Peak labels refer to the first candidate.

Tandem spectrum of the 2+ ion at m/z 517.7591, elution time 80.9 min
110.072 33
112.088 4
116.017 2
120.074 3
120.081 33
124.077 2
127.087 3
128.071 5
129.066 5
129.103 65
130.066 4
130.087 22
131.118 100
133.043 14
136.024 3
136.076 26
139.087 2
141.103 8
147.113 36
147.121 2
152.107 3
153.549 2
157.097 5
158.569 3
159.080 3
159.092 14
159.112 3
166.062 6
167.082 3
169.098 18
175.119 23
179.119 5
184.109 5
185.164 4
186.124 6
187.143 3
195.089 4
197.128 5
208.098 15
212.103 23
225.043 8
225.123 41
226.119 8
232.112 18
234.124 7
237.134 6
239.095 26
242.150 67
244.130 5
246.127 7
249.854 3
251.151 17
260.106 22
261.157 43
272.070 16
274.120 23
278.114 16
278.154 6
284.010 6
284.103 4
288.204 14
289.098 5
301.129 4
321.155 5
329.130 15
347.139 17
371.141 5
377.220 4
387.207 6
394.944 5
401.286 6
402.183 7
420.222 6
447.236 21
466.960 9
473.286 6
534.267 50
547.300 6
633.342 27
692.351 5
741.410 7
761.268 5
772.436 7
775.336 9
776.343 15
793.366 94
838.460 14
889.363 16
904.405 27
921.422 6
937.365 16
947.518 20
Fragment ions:
129.103  y1-H2O
130.087  y1-NH3
133.043  imm(C(cam))
147.113  y1
159.092  imm(W)
225.123  b2-NH3
242.150  b2
244.130  y2-NH3
261.157  y2
329.130  int(C(cam)VS-H2O)
347.139  int(C(cam)VS)
402.183  b3
447.236  y3
534.267  y4
633.342  y5
776.343  y6-NH3
793.366  y6
904.405  y7-NH3
921.422  y7
Suggested sequence: LQC(cam)VSWNK
Probability correct: 99%
Other candidates: n/a
Modified residues: carbamidomethylation on C3 | Molecular formula: C45H71N13O13S | Calculated mass: 1033.5015 Da

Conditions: The sample was prepared from Homo sapiens. The sample: strain: HEK293T; material: cells; method: Q Exactive, data-dependent MS/MS. The enzyme used for digestion was trypsin. Ions fragmented via HCD.